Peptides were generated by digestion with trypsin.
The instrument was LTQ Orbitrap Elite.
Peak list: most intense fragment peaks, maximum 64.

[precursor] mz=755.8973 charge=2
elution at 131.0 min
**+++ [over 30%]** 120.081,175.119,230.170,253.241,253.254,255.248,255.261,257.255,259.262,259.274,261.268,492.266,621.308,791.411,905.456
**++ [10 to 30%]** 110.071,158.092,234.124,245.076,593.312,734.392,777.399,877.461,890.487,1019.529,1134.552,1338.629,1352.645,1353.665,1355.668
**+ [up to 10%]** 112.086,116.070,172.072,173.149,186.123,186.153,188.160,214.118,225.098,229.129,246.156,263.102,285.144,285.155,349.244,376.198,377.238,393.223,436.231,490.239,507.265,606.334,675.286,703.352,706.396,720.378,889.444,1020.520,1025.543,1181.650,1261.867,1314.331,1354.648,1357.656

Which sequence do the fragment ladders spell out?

A precursor at m/z 755.8973 with charge 2+ means a neutral mass of 1509.780 Da.

We read the y series from the C-terminus, starting from water plus a proton (19.018):
y1 175.119: +156.101 = R
y2 246.156: +71.037 = A
y3 393.223: +147.067 = F
y4 507.265: +114.042 = N
y5 606.334: +99.069 = V
y6 720.378: +114.044 = N
y7 777.399: +57.021 = G
y8 890.487: +113.088 = L/I
y9 1019.529: +129.042 = E
y10 1134.552: +115.023 = D
From the final y ion to the whole peptide (MH+): 376.24 = F with the terminal +229.16

b-ion series, N-terminus onward, starting at 1.007 (a proton):
b1 377.238: +376.231 = F with the terminal +229.16
b2 492.266: +115.028 = D
b3 621.308: +129.042 = E
b4 734.392: +113.084 = L/I
b5 791.411: +57.019 = G
b6 905.456: +114.045 = N

(tmt)-FDEIGNVNFAR matches; calculated mass 1509.778 Da. Caveat: nothing in these steps tells L from I.

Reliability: high
Peak identities: 112.086 = immonium R-NH3; 120.081 = immonium F; 158.092 = y1-NH3; 175.119 = y1; 229.129 = y2-NH3; 230.170 = tag ion; 246.156 = y2; 285.155 = internal IGN; 349.244 = a1; 376.198 = y3-NH3; 377.238 = b1; 393.223 = y3; 490.239 = y4-NH3; 492.266 = b2; 507.265 = y4; 593.312 = a3; 606.334 = y5; 621.308 = b3; 703.352 = y6-NH3; 706.396 = a4; 720.378 = y6; 734.392 = b4; 777.399 = y7; 791.411 = b5; 877.461 = a6; 890.487 = y8; 905.456 = b6; 1019.529 = y9; 1134.552 = y10